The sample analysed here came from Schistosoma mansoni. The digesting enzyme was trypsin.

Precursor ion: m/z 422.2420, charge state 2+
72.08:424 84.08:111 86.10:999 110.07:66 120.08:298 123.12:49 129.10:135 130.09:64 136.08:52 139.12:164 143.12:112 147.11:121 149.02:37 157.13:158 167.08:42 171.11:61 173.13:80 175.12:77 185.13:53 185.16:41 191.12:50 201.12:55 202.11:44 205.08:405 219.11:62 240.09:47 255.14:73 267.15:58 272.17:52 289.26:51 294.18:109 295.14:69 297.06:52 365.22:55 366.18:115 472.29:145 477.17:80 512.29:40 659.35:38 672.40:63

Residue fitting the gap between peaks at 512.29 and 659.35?
The separation is 147.06, consistent with phenylalanine (F) at residue mass 147.07.

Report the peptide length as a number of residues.
Length: 7 residues.

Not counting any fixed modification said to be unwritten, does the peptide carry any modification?
No, none to report.

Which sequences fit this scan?
LAFFAFK, 99%

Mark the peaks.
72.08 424 ?
84.08 111 Imm-K-NH3
86.10 999 Imm-L/I
110.07 66 ?
120.08 298 Imm-F
123.12 49 ?
129.10 135 y1-H2O
130.09 64 y1-NH3
136.08 52 ?
139.12 164 ?
143.12 112 ?
147.11 121 y1
149.02 37 ?
157.13 158 a2
167.08 42 ?
171.11 61 ?
173.13 80 ?
175.12 77 ?
185.13 53 b2
185.16 41 ?
191.12 50 internal-AF-CO
201.12 55 ?
202.11 44 ?
205.08 405 ?
219.11 62 internal-AF
240.09 47 ?
255.14 73 ?
267.15 58 internal-FF-CO
272.17 52 ?
289.26 51 ?
294.18 109 y2
295.14 69 internal-FF
297.06 52 ?
365.22 55 y3
366.18 115 internal-AFF
472.29 145 ?
477.17 80 ?
512.29 40 y4
659.35 38 y5
672.40 63 ?

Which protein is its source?
MSP domain-containing protein (G4LVE3), residues 319 to 325.

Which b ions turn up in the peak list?
b2.

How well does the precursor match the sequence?
The m/z calculates to 422.2418, so the error is +0.5 ppm.

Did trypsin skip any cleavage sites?
Count: 0.